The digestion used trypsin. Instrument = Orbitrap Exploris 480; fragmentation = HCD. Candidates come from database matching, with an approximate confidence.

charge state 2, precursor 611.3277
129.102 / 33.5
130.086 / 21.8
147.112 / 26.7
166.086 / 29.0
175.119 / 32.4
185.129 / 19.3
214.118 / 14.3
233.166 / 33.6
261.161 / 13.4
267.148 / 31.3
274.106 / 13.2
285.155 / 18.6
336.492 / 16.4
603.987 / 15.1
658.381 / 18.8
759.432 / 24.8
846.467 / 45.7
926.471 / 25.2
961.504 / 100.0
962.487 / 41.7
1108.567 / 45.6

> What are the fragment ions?
y1 +R 175.119
y6 658.381
y7 +T 759.432
y8 +S 846.467
y9 +D 961.504
y10 +F 1108.567
b2 +IF 261.161
a2 233.166
int. AL 185.129

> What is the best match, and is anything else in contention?
- IFDSTGALELR, probability 99%

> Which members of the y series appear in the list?
y1, y6, y7, y8, y9 and y10.